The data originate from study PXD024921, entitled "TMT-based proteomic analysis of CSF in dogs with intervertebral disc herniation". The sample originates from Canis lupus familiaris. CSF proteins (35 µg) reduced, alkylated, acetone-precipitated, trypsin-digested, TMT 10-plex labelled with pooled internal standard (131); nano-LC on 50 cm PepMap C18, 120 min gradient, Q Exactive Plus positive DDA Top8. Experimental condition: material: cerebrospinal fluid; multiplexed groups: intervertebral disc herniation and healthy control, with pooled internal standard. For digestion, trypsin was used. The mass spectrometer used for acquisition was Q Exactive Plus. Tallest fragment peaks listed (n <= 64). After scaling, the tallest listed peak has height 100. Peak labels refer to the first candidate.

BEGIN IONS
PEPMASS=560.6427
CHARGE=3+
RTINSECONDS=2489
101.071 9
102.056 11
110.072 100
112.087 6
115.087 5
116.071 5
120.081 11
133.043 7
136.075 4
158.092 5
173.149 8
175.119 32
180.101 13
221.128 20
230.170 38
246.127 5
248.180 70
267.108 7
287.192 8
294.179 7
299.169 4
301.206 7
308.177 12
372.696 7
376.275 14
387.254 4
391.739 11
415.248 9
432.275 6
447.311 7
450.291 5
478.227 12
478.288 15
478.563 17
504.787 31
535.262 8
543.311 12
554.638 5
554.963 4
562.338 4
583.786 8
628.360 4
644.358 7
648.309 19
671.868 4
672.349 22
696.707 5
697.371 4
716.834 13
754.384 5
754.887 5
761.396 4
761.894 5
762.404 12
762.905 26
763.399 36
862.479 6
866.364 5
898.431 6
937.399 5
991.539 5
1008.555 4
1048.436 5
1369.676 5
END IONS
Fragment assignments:
101.071,imm. Q
102.056,imm. E
112.087,imm. R-NH3
136.075,imm. Y
158.092,y1-NH3
175.119,y1
230.170,whole tag
287.192,b1
387.254,a2
391.739,y4++
415.248,b2
504.787,y6++
543.311,b3
554.638,precursor-H2O+++
554.963,precursor-NH3+++
644.358,a4
671.868,b8++
672.349,b4
697.371,y9++
898.431,b6
991.539,y6-NH3
1008.555,y6
Candidate: [TMT6plex]-GQQEPESK[TMT6plex]YR (prob. 99%)
Modified residues: a TMT 6/10/11-plex tag on the N-terminus and a TMT 6/10/11-plex tag on K8 | Molecular formula: C67[13C]8H120N18[15N]2O23 | Theoretical neutral mass: 1678.9044 Da | Share of listed intensity explained: 31% | Backbone bonds with an ion: 7 of 9 | Precursor neutral mass: 1678.906 Da | Cleavage: one end was not made by the enzyme | Order not shown by the fragments: P5-E6, S7-K8